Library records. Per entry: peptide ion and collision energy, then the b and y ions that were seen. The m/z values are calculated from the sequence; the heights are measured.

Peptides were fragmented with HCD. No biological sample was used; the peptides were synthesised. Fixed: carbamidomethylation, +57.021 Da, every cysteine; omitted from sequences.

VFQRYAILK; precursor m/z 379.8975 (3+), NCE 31
[891.541,0.03] <y7>, [878.488,0.03] <b7>, [765.404,0.06] <b6>, [763.482,0.08] <y6>, [694.367,0.02] <b5>,
[607.381,0.03] <y5>, [531.304,0.03] <b4>, [519.808,0.69] <y8^2>, [446.274,0.36] <y7^2>, [444.318,0.04] <y4>,
[382.245,0.03] <y6^2>, [373.281,0.05] <y3>, [266.156,0.01] <b4^2>, [260.197,0.59] <y2>, [247.144,0.06] <b2>,
[147.113,1.00] <y1>

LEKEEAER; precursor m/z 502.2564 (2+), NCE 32
[890.421,0.23] <y7>, [761.379,1.00] <y6>, [633.284,0.81] <y5>, [504.241,0.32] <y4>, [445.714,0.08] <y7^2>,
[381.193,0.82] <y6^2>, [375.199,0.09] <y3>, [243.134,0.30] <b2>, [175.119,0.11] <y1>

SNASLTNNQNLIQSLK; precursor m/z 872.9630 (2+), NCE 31
[1472.807,0.19] <y13>, [1385.775,0.24] <y12>, [1272.691,1.00] <y11>, [1171.643,0.62] <y10>, [1157.555,0.03] <b11>,
[1057.600,0.39] <y9>, [943.557,0.25] <y8>, [930.428,0.02] <b9>, [815.499,0.35] <y7>, [802.369,0.02] <b8>,
[701.456,0.19] <y6>, [693.391,0.02] <y12^2>, [636.849,0.06] <y11^2>, [588.372,0.50] <y5>, [574.283,0.10] <b6>,
[475.287,0.77] <y4>, [473.235,0.11] <b5>, [360.151,0.29] <b4>, [347.229,0.61] <y3>, [273.119,0.54] <b3>,
[260.197,0.16] <y2>, [202.082,0.64] <b2>, [147.113,0.25] <y1>

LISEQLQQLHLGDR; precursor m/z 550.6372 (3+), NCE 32
[1207.654,0.05] <y10>, [1190.653,0.03] <b10>, [1079.596,0.20] <y9>, [966.512,0.37] <y8>, [838.453,0.36] <y7>,
[768.910,0.10] <y13^2>, [712.368,1.00] <y12^2>, [710.394,0.31] <y6>, [668.852,0.09] <y11^2>, [604.331,0.17] <y10^2>,
[597.310,0.46] <y5>, [595.830,0.32] <b10^2>, [571.309,0.01] <b5>, [540.301,0.20] <y9^2>, [483.759,0.06] <y8^2>,
[460.251,0.29] <y4>, [419.730,0.03] <y7^2>, [355.701,0.01] <y6^2>, [347.167,0.31] <y3>, [314.207,0.04] <b3>,
[299.159,0.03] <y5^2>, [290.146,0.03] <y2>, [227.175,0.29] <b2>, [175.119,0.16] <y1>

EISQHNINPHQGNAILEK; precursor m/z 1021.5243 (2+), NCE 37
[1170.565,0.21] <b10>, [1106.595,0.68] <y10>, [1009.543,0.43] <y9>, [936.453,0.56] <b8>, [872.484,0.23] <y8>,
[822.410,0.25] <b7>, [770.866,0.50] <b14^2>, [744.425,0.38] <y7>, [735.348,0.44] <b13^2>, [709.326,1.00] <b6>,
[595.283,0.61] <b5>, [573.361,0.18] <y5>, [502.324,0.20] <y4>, [389.239,0.72] <y3>, [276.155,0.25] <y2>,
[243.134,0.49] <b2>, [147.113,0.38] <y1>

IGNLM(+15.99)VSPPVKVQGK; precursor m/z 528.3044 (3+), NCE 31
[1038.631,0.20] <y10>, [939.562,0.32] <y9>, [852.530,0.71] <y8>, [755.477,0.29] <y7>, [735.411,1.00] <y14^2>,
[731.376,0.13] <b7>, [706.900,0.20] <y13^2>, [649.879,0.30] <y12^2>, [644.344,0.15] <b6>, [593.337,0.62] <y11^2>,
[559.356,0.13] <y5>, [545.275,0.16] <b5>, [519.819,0.22] <y10^2>, [470.285,0.35] <y9^2>, [431.261,0.06] <y4>,
[426.769,1.00] <y8^2>, [398.240,0.08] <b4>, [378.242,0.06] <y7^2>, [332.193,0.15] <y3>, [285.156,0.58] <b3>,
[216.134,0.05] <y4^2>, [204.134,0.19] <y2>, [171.113,0.59] <b2>, [147.113,0.50] <y1>

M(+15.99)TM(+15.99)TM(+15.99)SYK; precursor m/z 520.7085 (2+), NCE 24
[894.304,0.19] <b7>, [893.374,0.52] <y7>, [792.327,1.00] <y6>, [645.291,0.68] <y5>, [544.244,0.36] <y4>,
[497.173,0.14] <b4>, [397.208,0.24] <y3>, [396.126,0.18] <b3>, [310.176,0.24] <y2>, [249.090,0.53] <b2>,
[147.113,0.42] <y1>

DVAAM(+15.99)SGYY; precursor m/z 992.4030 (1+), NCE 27
[811.329,0.24] <b8>, [778.308,0.08] <y7>, [707.271,0.14] <y6>, [648.266,0.33] <b7>, [636.233,0.30] <y5>,
[591.244,0.19] <b6>, [504.212,0.56] <b5>, [489.198,0.14] <y4>, [402.166,0.03] <y3>, [357.177,1.00] <b4>,
[345.145,0.07] <y2>, [286.140,0.55] <b3>, [215.103,0.17] <b2>, [182.081,0.04] <y1>

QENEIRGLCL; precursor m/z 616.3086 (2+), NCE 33
[1103.551,0.26] <y9>, [974.509,1.00] <y8>, [940.485,0.15] <b8>, [860.466,0.30] <y7>, [827.401,0.07] <b7>,
[770.379,0.04] <b6>, [731.423,0.49] <y6>, [618.339,0.47] <y5>, [550.761,0.34] <b9^2>, [462.238,0.03] <y4>,
[292.133,0.52] <y2>, [258.108,0.13] <b2>, [132.102,0.30] <y1>

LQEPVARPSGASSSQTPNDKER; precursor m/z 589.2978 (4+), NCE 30
[1090.533,0.01] <b21^2>, [1074.517,0.01] <y9>, [992.496,0.03] <y19^2>, [987.485,0.02] <y8>, [943.969,0.01] <y18^2>,
[894.435,0.02] <y17^2>, [859.427,0.10] <y7>, [847.429,0.03] <b17^2>, [780.866,0.02] <y15^2>, [758.379,0.33] <y6>,
[748.379,0.05] <b15^2>, [747.700,0.07] <y21^3>, [727.357,0.01] <b21^3>, [705.014,0.53] <y20^3>, [688.824,0.01] <y13^2>,
[684.343,0.01] <b20^3>, [662.000,1.00] <y19^3>, [661.326,0.03] <y5>, [660.313,0.01] <y12^2>, [629.649,0.03] <y18^3>,
[624.794,0.02] <y11^2>, [596.626,0.05] <y17^3>, [581.278,0.05] <y10^2>, [572.947,0.02] <y16^3>, [547.283,0.01] <y4>,
[537.762,0.04] <y9^2>, [520.913,0.01] <y15^3>, [494.246,0.02] <y8^2>, [468.245,0.01] <b4>, [432.257,0.04] <y3>,
[430.217,0.08] <y7^2>, [379.693,0.19] <y6^2>, [371.193,0.17] <b3>, [304.162,0.01] <y2>, [242.150,0.47] <b2>,
[216.632,0.01] <y3^2>, [175.119,0.04] <y1>

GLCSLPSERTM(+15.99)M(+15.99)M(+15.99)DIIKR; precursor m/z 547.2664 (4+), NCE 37
[928.457,0.02] <y15^2>, [884.941,0.03] <y14^2>, [828.399,0.59] <y13^2>, [791.444,0.02] <y6>, [779.873,0.29] <y12^2>,
[736.357,0.07] <y11^2>, [671.836,0.03] <y10^2>, [644.409,0.13] <y5>, [590.297,0.01] <y14^3>, [552.602,0.59] <y13^3>,
[531.260,1.00] <b5>, [529.382,0.34] <y4>, [520.251,0.04] <y12^3>, [491.240,0.02] <y11^3>, [469.744,0.01] <y7^2>,
[418.175,0.03] <b4>, [416.298,0.22] <y3>, [396.226,0.03] <y6^2>, [331.143,0.14] <b3>, [322.708,0.01] <y5^2>,
[303.214,0.10] <y2>, [265.195,0.06] <y4^2>, [208.653,0.02] <y3^2>, [175.119,0.40] <y1>, [171.113,0.37] <b2>

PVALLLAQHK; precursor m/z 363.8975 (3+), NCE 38
[709.436,0.03] <y6>, [596.352,0.11] <y5>, [494.334,0.02] <b5>, [483.267,0.20] <y4>, [412.230,0.04] <y3>,
[381.250,0.31] <b4>, [284.172,0.37] <y2>, [268.166,1.00] <b3>, [197.128,0.39] <b2>, [147.113,0.07] <y1>

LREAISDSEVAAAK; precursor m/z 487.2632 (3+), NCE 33
[1001.490,0.18] <b9>, [872.447,0.13] <b8>, [790.394,0.29] <y8>, [785.415,0.36] <b7>, [675.367,0.40] <y7>,
[673.849,0.12] <y13^2>, [670.388,0.13] <b6>, [657.338,0.13] <b13^2>, [588.335,0.27] <y6>, [583.356,0.61] <b5>,
[470.272,1.00] <b4>, [459.293,0.64] <y5>, [439.217,0.11] <y9^2>, [399.235,0.12] <b3>, [360.224,0.49] <y4>,
[338.187,0.12] <y7^2>, [335.698,0.10] <b6^2>, [289.187,0.22] <y3>, [230.150,0.11] <y5^2>, [218.150,0.22] <y2>,
[147.113,0.88] <y1>

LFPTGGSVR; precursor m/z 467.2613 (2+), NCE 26
[673.363,0.49] <y7>, [576.310,0.12] <y6>, [475.262,0.13] <y5>, [459.260,0.01] <b4>, [418.241,0.01] <y4>,
[410.719,0.03] <y8^2>, [361.219,0.01] <y3>, [358.213,0.01] <b3>, [337.185,1.00] <y7^2>, [288.659,0.01] <y6^2>,
[274.187,0.01] <y2>, [261.160,0.08] <b2>, [175.119,0.01] <y1>